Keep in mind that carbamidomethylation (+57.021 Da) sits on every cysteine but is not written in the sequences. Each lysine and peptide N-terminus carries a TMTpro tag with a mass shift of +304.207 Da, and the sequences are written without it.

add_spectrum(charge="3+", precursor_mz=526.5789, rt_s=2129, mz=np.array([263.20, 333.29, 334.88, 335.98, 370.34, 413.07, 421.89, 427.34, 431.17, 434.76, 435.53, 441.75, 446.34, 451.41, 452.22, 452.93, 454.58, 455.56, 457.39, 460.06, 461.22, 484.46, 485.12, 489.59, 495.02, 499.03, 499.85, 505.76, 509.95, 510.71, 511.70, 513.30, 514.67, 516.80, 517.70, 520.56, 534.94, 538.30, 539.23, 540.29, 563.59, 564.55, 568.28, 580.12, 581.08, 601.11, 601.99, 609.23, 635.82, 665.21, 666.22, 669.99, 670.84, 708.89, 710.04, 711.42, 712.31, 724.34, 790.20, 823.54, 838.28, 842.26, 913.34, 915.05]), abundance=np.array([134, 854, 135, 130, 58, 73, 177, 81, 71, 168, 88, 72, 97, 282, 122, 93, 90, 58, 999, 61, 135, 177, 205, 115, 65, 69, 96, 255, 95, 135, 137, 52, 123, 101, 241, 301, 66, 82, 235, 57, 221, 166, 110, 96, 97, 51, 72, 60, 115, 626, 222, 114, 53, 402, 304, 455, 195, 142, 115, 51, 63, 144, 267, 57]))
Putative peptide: YAMGDAPDYDR
Posterior probability: 0.99
Elemental formula: C62[13C]7H101N15[15N]2O23S
Calculated monoisotopic mass: 1576.7152 Da
Error: -0.2 ppm
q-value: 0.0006
Protein match: Glutathione S-transferase Mu 6 (Gstm6, O35660)
Observed mass: 1576.715 Da
Order taken from the database: Y1-A2, G4-D5, D8-R11
Peak labels: {"y(5)²⁺": 333.29, "b(5)²⁺": 421.89, "y(8)²⁺": 454.58, "b(6)²⁺": 457.39, "b(7)²⁺": 505.76, "b(2)": 539.23, "b(2) iso1": 540.29, "y(4)": 568.28, "b(9)-H2O²⁺": 635.82, "y(5)": 665.21, "y(5) iso1": 666.22, "b(5)": 842.26, "b(6)": 913.34}

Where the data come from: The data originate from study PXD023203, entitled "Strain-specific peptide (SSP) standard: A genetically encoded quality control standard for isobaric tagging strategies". Organism: Mus musculus. Sample details: material: liver; mixed channels: liver from 8 mouse strains (129S1/SvImJ, A/J, C57BL/6J, CAST/EiJ, NOD/ShiLtJ, NZO/HlLtJ, PWK/PhJ, WSB/EiJ). Digestion enzyme: trypsin. How were the spectra acquired? On Orbitrap Eclipse, using CID. Fragments were measured at unit resolution, so match them within 0.5 m/z.